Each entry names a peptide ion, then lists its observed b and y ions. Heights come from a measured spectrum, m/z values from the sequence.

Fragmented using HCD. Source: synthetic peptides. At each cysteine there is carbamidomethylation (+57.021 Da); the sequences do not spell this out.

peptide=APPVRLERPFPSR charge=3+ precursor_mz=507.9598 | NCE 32
603.325 | 100 (y5)
677.391 | 91 (y11++)
460.277 | 82 (b8++)
175.119 | 47 (y1)
169.097 | 44 (b2)
674.380 | 32 (b12++)
380.217 | 29 (y6++)
501.280 | 18 (y8++)
359.204 | 12 (y3)
725.917 | 12 (y12++)
763.446 | 12 (b7)
628.865 | 9 (y10++)
579.331 | 6 (y9++)
582.338 | 6 (b10++)
506.272 | 3 (y4)
521.319 | 3 (b5)

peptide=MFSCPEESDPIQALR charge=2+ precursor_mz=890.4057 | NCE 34
697.436 | 100 (y6)
1254.632 | 73 (y11)
279.116 | 24 (b2)
899.495 | 20 (y8)
1028.537 | 18 (y9)
175.119 | 11 (y1)
366.148 | 11 (b3)
627.820 | 10 (y11++)
1157.580 | 10 (y10)
1501.695 | 9 (y13)
812.462 | 8 (y7)
359.240 | 6 (y3)
487.299 | 5 (y4)
288.203 | 4 (y2)
1414.663 | 4 (y12)

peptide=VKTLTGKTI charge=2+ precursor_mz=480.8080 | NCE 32
733.445 | 100 (y7)
228.171 | 74 (b2)
519.314 | 55 (y5)
431.274 | 44 (y8++)
233.150 | 42 (y2)
632.398 | 33 (y6)
418.266 | 30 (y4)
132.102 | 21 (y1)
329.218 | 20 (b3)
361.245 | 17 (y3)
728.466 | 14 (b7)
861.540 | 9 (y8)
442.302 | 5 (b4)
829.514 | 5 (b8)
543.350 | 4 (b5)
600.372 | 3 (b6)
364.737 | 2 (b7++)

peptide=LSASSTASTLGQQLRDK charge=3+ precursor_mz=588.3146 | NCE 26
781.910 | 100 (y15++)
825.426 | 82 (y16++)
746.392 | 42 (y14++)
702.876 | 22 (y13++)
201.123 | 14 (b2)
659.360 | 10 (y12++)
608.836 | 5 (y11++)
573.317 | 3 (y10++)
844.464 | 3 (y7)
272.160 | 2 (b3)
1145.627 | 2 (y10)
529.801 | 1 (y9++)
1058.595 | 1 (y9)

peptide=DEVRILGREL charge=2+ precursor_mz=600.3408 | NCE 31
478.306 | 100 (y8++)
542.827 | 69 (y9++)
470.272 | 18 (b8++)
245.077 | 15 (b2)
700.435 | 14 (y6)
534.793 | 13 (b9++)
587.351 | 13 (y5)
474.267 | 11 (y4)
726.414 | 9 (b6)
500.246 | 8 (b4)
132.102 | 4 (y1)
428.772 | 4 (y7++)

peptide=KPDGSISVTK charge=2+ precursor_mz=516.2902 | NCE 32
903.478 | 100 (y9)
248.160 | 37 (y2)
806.425 | 34 (y8)
452.243 | 30 (y9++)
147.113 | 24 (y1)
784.420 | 21 (b8)
691.398 | 20 (y7)
885.468 | 19 (b9)
226.155 | 17 (b2)
685.352 | 14 (b7)
434.261 | 12 (y4)
341.182 | 8 (b3)
598.320 | 7 (b6)
443.237 | 5 (b9++)
347.229 | 4 (y3)
547.345 | 3 (y5)
343.179 | 2 (b7++)
634.377 | 2 (y6)

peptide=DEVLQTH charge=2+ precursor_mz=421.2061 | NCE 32
245.077 | 100 (b2)
257.124 | 80 (y2)
156.077 | 69 (y1)
498.267 | 51 (y4)
597.336 | 28 (y5)
385.183 | 21 (y3)
344.145 | 8 (b3)
249.637 | 2 (y4++)

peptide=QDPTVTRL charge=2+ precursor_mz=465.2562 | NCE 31
686.420 | 100 (y6)
343.713 | 38 (y6++)
589.367 | 36 (y5)
389.251 | 25 (y3)
488.319 | 24 (y4)
244.093 | 14 (b2)
399.709 | 9 (b7++)
801.446 | 4 (y7)
288.203 | 2 (y2)

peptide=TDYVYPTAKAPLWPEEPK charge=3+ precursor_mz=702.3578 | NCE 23
732.398 | 100 (y13++)
813.930 | 93 (y14++)
944.996 | 42 (y16++)
380.145 | 34 (b3)
863.464 | 31 (y15++)
479.214 | 23 (b4)
217.082 | 20 (b2)
599.304 | 15 (y5)
642.277 | 13 (b5)
995.520 | 9 (y8)
244.166 | 5 (y2)
498.263 | 5 (y8++)
785.383 | 5 (y6)
1002.509 | 4 (y17++)
1066.557 | 4 (y9)
555.777 | 3 (b10++)
683.872 | 3 (y12++)
753.885 | 3 (b13++)
1110.547 | 3 (b10)
300.155 | 2 (y5++)
633.348 | 2 (y11++)
393.195 | 1 (y6++)
533.782 | 1 (y9++)
660.845 | 1 (b12++)
898.467 | 1 (y7)